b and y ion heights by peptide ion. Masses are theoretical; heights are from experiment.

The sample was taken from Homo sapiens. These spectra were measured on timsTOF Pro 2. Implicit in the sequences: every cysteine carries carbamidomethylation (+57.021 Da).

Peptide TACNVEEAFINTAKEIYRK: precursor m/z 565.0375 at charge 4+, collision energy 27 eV
(333.123,16%) = b3
(418.753,23%) = y6²⁺
(447.166,46%) = b4
(466.277,22%) = y3
(504.795,27%) = y8²⁺
(546.234,100%) = b5
(561.817,52%) = y9²⁺
(579.361,41%) = y4
(618.359,63%) = y10²⁺
(675.277,24%) = b6
(691.893,64%) = y11²⁺
(708.404,13%) = y5
(727.412,24%) = y12²⁺
(791.933,45%) = y13²⁺
(804.319,28%) = b7
(836.499,23%) = y6
(856.454,26%) = y14²⁺
(875.356,32%) = b8
(905.989,23%) = y15²⁺
(1008.584,18%) = y8
(1122.627,14%) = y9
(1235.711,4%) = y10

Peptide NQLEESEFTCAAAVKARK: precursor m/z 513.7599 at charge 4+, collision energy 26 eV
(243.109,50%) = b2
(251.677,48%) = y4²⁺
(303.214,62%) = y2
(356.193,48%) = b3
(372.248,61%) = y7²⁺
(374.251,46%) = y3
(407.767,47%) = y8²⁺
(485.235,46%) = b4
(487.782,68%) = y9²⁺
(502.346,31%) = y4
(538.306,100%) = y10²⁺
(601.414,44%) = y5
(611.840,95%) = y11²⁺
(614.278,44%) = b5
(672.452,47%) = y6
(676.361,33%) = y12²⁺
(701.310,46%) = b6
(719.877,71%) = y13²⁺
(743.489,45%) = y7
(784.398,45%) = y14²⁺
(814.526,72%) = y8
(830.353,54%) = b7
(953.460,27%) = b17²⁺
(974.556,34%) = y9
(977.421,31%) = b8

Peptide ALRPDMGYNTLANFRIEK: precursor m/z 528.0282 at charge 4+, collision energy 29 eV
(341.230,39%) = b3
(346.708,24%) = y5²⁺
(438.282,28%) = b4
(439.248,40%) = y7²⁺
(545.341,20%) = y4
(546.314,42%) = y9²⁺
(553.309,35%) = b5
(603.336,52%) = y10²⁺
(684.350,9%) = b6
(684.867,51%) = y11²⁺
(692.409,27%) = y5
(741.371,100%) = b7
(806.452,34%) = y6
(877.489,26%) = y7
(904.435,33%) = b8
(990.573,25%) = y8
(1018.477,12%) = b9
(1091.621,22%) = y9
(1119.525,21%) = b10

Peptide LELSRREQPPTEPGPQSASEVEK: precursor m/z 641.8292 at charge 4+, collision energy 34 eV
(276.155,39%) = y2
(375.224,33%) = y3
(487.743,38%) = y9²⁺
(504.266,32%) = y4
(506.780,39%) = b8²⁺
(516.254,75%) = y10²⁺
(564.780,40%) = y11²⁺
(591.298,36%) = y5
(654.357,62%) = b11²⁺
(662.336,24%) = y6
(718.878,100%) = b12²⁺
(749.368,74%) = y7
(767.405,3%) = b13²⁺
(795.915,56%) = b14²⁺
(877.426,22%) = y8
(908.471,22%) = b16²⁺
(974.479,23%) = y9
(1031.500,27%) = y10
(1209.598,17%) = b22²⁺

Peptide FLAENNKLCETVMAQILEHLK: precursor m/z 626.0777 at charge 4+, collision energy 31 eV
(526.298,55%) = y4
(610.292,98%) = b10²⁺
(639.382,50%) = y5
(752.466,76%) = y6
(786.400,100%) = y13²⁺
(930.504,54%) = b8
(1082.603,69%) = y9

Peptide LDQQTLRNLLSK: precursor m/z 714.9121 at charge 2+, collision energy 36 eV
(234.145,96%) = y2
(347.229,100%) = y3
(485.235,50%) = b4
(574.356,60%) = y5
(730.457,68%) = y6
(843.541,37%) = y7
(855.468,33%) = b7
(944.589,70%) = y8
(969.511,68%) = b8
(1072.647,79%) = y9
(1082.595,92%) = b9
(1195.679,32%) = b10
(1315.733,61%) = y11

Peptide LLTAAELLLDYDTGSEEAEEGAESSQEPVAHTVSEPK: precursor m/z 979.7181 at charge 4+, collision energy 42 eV
(227.175,78%) = b2
(460.240,44%) = y4
(559.309,59%) = y5
(599.340,48%) = b6
(712.424,76%) = b7
(748.373,81%) = y14²⁺
(797.415,66%) = y7
(812.894,72%) = y15²⁺
(825.508,63%) = b8
(876.924,74%) = y17²⁺
(938.592,62%) = b9
(941.445,83%) = y18²⁺
(1005.966,79%) = y19²⁺
(1041.485,78%) = y20²⁺
(1053.619,100%) = b10
(1064.573,39%) = y10
(1106.006,69%) = y21²⁺
(1193.616,75%) = y11
(1214.043,40%) = y23²⁺
(1216.682,26%) = b11
(1293.078,62%) = y25²⁺
(1432.757,38%) = b13
(1489.778,30%) = b14
(1546.179,60%) = y29²⁺
(1576.810,23%) = b15

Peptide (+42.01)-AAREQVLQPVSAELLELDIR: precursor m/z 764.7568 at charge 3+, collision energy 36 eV
(469.756,64%) = b8²⁺
(536.306,58%) = y9²⁺
(567.817,55%) = b10²⁺
(579.822,80%) = y10²⁺
(611.333,77%) = b11²⁺
(711.373,86%) = b13²⁺
(758.441,60%) = y6
(945.520,63%) = b17²⁺
(976.539,44%) = y17²⁺
(1003.034,36%) = b18²⁺
(1035.558,37%) = b9
(1054.589,57%) = y18²⁺
(1071.604,28%) = y9
(1134.627,14%) = b10
(1158.636,100%) = y10
(1221.659,47%) = b11

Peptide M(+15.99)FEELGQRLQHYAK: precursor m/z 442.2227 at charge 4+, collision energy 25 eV
(218.150,45%) = y2
(381.213,21%) = y3
(424.154,31%) = b3
(518.272,62%) = y4
(522.291,6%) = y8²⁺
(550.802,100%) = y9²⁺
(671.865,70%) = y11²⁺
(915.516,19%) = y7
(1248.604,6%) = b10

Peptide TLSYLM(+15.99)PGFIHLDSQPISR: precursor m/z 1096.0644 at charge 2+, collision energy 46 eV
(725.354,62%) = b6
(802.405,82%) = y7
(915.489,88%) = y8
(1165.632,52%) = y10
(1276.639,72%) = b11
(1369.722,73%) = y12
(1389.724,23%) = b12
(1591.782,100%) = b14

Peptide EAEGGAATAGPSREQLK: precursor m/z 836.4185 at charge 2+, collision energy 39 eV
(515.210,92%) = b6
(517.298,100%) = y4
(758.332,57%) = b9
(815.353,43%) = b10
(857.484,64%) = y7
(912.406,61%) = b11
(1086.590,52%) = y10
(1342.707,58%) = y14

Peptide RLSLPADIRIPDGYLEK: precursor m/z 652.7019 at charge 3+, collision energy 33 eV
(389.239,82%) = y3
(470.309,73%) = b4
(568.351,57%) = b10²⁺
(602.340,57%) = y10²⁺
(609.324,67%) = y5
(674.391,100%) = b12²⁺
(695.372,45%) = y12²⁺
(753.425,44%) = b7
(784.433,47%) = b14²⁺
(821.404,41%) = y7
(840.975,32%) = b15²⁺
(905.497,87%) = b16²⁺
(934.488,30%) = y8
(1090.589,39%) = y9